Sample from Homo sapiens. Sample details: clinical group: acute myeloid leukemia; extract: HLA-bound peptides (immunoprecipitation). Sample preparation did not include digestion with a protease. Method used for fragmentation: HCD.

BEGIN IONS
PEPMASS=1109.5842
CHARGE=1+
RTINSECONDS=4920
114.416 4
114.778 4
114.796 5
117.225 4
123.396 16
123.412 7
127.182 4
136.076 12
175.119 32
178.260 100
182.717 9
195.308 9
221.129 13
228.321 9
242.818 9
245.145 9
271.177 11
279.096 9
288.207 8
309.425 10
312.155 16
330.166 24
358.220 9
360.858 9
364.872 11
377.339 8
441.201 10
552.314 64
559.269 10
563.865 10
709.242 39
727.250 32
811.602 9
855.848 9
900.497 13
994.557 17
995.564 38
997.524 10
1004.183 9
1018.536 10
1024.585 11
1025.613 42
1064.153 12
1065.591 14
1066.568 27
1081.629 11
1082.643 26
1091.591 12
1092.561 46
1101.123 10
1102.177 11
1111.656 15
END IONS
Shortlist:
  DTILDYTLR (prob. 95%)
Modified residues: none
Calculated monoisotopic mass: 1108.5764 Da
Precursor mass error: +0.4 ppm
Explained intensity: 23%
Bond coverage: 5 of 8
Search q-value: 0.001
Taxon: Homo sapiens
Observed mass: 1108.577 Da
Order not fixed by the main ion series: T2-I3, L4-D5, Y6-T7
Peaks accounted for:
y4+	552.314
precursor-NH3+	1092.561
y1+	175.119
b3+	330.166
y8+	994.557
immonium Y	136.076
y2+	288.207